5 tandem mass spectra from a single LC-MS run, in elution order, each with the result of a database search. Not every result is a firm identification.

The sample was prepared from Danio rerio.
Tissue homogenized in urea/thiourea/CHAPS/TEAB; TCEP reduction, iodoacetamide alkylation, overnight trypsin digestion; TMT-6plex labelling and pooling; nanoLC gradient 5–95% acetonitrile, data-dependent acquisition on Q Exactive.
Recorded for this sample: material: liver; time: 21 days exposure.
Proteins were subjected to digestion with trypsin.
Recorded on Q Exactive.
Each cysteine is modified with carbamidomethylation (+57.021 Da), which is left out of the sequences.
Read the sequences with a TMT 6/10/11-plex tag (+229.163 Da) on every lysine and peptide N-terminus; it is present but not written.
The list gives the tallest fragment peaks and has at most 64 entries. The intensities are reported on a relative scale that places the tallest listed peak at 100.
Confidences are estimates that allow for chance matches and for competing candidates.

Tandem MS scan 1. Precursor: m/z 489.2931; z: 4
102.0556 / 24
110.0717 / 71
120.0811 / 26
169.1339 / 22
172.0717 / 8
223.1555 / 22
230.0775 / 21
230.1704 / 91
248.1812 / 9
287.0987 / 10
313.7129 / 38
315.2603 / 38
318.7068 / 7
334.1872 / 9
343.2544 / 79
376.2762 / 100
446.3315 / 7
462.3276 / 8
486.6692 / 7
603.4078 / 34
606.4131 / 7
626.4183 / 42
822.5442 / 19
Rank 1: IFLEDNGLPVHIK isolated at M+1 0.80
Fragment annotation: imm(E) at 102.0556 | imm(H) at 110.0717 | imm(F) at 120.0811 | NG internal at 172.0717 | DN internal at 230.0775 | whole tag at 230.1704 | DNG internal at 287.0987 | y3(2+) at 313.7129 | a1 at 315.2603 | PVH internal at 334.1872 | b1 at 343.2544 | y1 at 376.2762 | a2 at 462.3276 | b3 at 603.4078 | y3 at 626.4183 | y5 at 822.5442

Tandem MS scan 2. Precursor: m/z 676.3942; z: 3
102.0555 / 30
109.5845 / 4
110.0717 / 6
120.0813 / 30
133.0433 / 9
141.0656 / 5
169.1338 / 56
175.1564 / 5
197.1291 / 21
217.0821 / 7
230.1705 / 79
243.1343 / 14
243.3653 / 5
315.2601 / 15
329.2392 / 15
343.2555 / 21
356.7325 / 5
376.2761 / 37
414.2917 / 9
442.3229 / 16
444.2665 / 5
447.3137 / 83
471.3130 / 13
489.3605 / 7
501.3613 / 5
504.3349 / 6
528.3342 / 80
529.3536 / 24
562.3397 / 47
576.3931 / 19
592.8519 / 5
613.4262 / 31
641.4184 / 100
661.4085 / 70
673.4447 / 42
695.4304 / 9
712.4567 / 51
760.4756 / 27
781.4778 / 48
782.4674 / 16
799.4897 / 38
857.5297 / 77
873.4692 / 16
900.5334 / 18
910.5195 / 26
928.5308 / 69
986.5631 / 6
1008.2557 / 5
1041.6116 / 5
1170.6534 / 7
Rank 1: IAGGLASELEPVVDKA 0.99
Taxon: Danio rerio
Fragment annotation: imm(E) at 102.0555 | PV-28 internal at 169.1338 | PV internal at 197.1291 | SE internal at 217.0821 | whole tag at 230.1705 | EL internal at 243.1343 | a1 at 315.2601 | b1 at 343.2555 | b2 at 414.2917 | y2 at 447.3137 | b3 at 471.3130 | b4 at 528.3342 | y3 at 562.3397 | a5 at 613.4262 | b5 at 641.4184 | y4 at 661.4085 | b6 at 712.4567 | y5 at 760.4756 | b7-18 at 781.4778 | b7 at 799.4897 | y6 at 857.5297 | a8 at 900.5334 | b8-18 at 910.5195 | b8 at 928.5308 | y7 at 986.5631 | b9 at 1041.6116 | b10 at 1170.6534

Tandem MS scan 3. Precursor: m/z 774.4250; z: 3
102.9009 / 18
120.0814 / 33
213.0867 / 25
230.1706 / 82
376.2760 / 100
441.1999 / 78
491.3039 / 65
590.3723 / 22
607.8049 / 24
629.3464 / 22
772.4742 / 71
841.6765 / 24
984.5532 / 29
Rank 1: LLSQTPDLDLEEFVDK isolated at M+1 0.90
Taxon: Danio rerio
Fragment annotation: imm(F) at 120.0814 | PD internal at 213.0867 | whole tag at 230.1706 | y1 at 376.2760 | PDLD internal at 441.1999 | y2 at 491.3039 | y3 at 590.3723 | b5 at 772.4742 | b7 at 984.5532

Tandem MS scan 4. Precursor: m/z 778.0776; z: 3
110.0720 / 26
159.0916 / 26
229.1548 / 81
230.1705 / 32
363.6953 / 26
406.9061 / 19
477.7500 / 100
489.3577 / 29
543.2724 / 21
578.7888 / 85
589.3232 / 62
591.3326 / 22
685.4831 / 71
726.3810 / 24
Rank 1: IMDHVEMAMEMVPVLK isolated at M+1 0.90
Taxon: Danio rerio
Fragment annotation: imm(H) at 110.0720 | whole tag at 230.1705 | b4(2+) at 363.6953 | b6(2+) at 477.7500 | y2 at 489.3577 | b7(2+) at 543.2724 | b8(2+) at 578.7888 | b3 at 589.3232 | y4 at 685.4831 | b4 at 726.3810

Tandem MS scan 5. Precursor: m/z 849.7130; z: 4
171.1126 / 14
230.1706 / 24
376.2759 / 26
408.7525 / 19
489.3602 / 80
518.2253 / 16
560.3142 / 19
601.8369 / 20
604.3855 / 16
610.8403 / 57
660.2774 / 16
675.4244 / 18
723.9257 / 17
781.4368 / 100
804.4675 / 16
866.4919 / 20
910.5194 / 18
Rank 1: KNDATMTILDIGLPTGFDIDEADLK isolated at M+2 0.90
Taxon: Danio rerio
Fragment annotation: IG internal at 171.1126 | whole tag at 230.1706 | y1 at 376.2759 | b3(2+) at 408.7525 | y2 at 489.3602 | PTGFD internal at 518.2253 | b6(2+) at 560.3142 | b7-18(2+) at 601.8369 | y3 at 604.3855 | b7(2+) at 610.8403 | y4 at 675.4244 | b9(2+) at 723.9257 | b10(2+) at 781.4368 | y5 at 804.4675 | b12(2+) at 866.4919